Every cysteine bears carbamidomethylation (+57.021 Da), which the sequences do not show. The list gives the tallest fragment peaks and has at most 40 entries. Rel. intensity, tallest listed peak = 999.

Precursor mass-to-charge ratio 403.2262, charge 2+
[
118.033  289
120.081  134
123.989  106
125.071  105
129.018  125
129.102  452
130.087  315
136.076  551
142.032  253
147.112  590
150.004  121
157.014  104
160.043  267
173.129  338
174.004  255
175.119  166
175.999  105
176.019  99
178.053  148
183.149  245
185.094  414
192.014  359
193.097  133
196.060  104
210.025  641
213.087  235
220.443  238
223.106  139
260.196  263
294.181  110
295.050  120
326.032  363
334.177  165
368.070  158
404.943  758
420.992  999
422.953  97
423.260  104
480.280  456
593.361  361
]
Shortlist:
1) DPIGYLK | confident
Modifications: none
Formula: C38H60N8O11
Calculated mass: 804.4382 Da
Precursor error: -0.4 ppm
Explained intensity: 36%
Backbone bonds with an ion: 5 of 6
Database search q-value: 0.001
From protein: Cytosolic 5'-nucleotidase 1B (NT5C1B, Q96P26)
Species: Homo sapiens
Precursor neutral mass: 804.438 Da
Order not fixed by the main ion series: D1-P2
Assignments: y1 (147.112) | y2 (260.196) | y3 (423.260) | y4 (480.280) | y5 (593.361) | b2 (213.087) | y1-H2O (129.102) | y1-NH3 (130.087) | a2 (185.094) | internal IGY (334.177) | immonium Y (136.076)

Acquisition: enzyme=trypsin. MS/MS acquired on Orbitrap Fusion. Multiply charged fragments may be listed at their singly charged m/z, since the data were charge-deconvoluted.